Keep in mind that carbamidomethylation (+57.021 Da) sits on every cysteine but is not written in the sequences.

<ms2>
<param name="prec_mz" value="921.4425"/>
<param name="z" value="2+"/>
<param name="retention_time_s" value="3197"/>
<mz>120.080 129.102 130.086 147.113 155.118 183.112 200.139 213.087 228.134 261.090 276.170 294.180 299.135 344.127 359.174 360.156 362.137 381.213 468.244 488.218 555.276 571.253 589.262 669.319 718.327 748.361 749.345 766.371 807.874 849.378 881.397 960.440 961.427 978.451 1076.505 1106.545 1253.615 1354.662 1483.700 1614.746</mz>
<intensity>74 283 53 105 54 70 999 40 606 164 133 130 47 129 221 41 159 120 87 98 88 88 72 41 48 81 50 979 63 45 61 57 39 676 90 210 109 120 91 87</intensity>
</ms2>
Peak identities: {"y1": 147.113, "y2": 294.180, "y3": 381.213, "y4": 468.244, "y5": 555.276, "y6": 669.319, "y7": 766.371, "y8": 881.397, "y9": 978.451, "y10": 1106.545, "y11": 1253.615, "y12": 1354.662, "y13": 1483.700, "y14": 1614.746, "y14++": 807.874, "b2": 228.134, "b3": 359.174, "b4": 488.218, "b5": 589.262, "b9": 1076.505, "y1-H2O": 129.102, "y1-NH3": 130.086, "y2-H2O": 276.170, "y7-H2O": 748.361, "y7-NH3": 749.345, "y9-H2O": 960.440, "y9-NH3": 961.427, "b5-H2O": 571.253, "b6-H2O": 718.327, "a2": 200.139, "internal PD": 213.087, "internal ME": 261.090, "internal PNS": 299.135, "internal MET-H2O": 344.127, "internal MET": 362.137, "immonium F": 120.080}
Peptide matches:
1. NIMETFKPDPNSSSFK (prob. 0.99)
Chemical formula: C81H124N20O27S | Calculated mass: 1840.8665 Da | Source protein: TNF receptor-associated factor 5 (TRAF5, O00463) | Residues: 494-509 | Protein's organism: Homo sapiens | Precursor neutral mass: 1840.870 Da

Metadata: Sample origin: Homo sapiens. Sample details: clinical group: histologically normal; time: adult; material: CD8+ T cells; extract: basic reversed-phase peptide fractionation; method: basic reversed-phase fractionation, LTQ Orbitrap Elite; fraction: 19. Digestion of the proteins employed trypsin. Fragmentation mode: HCD.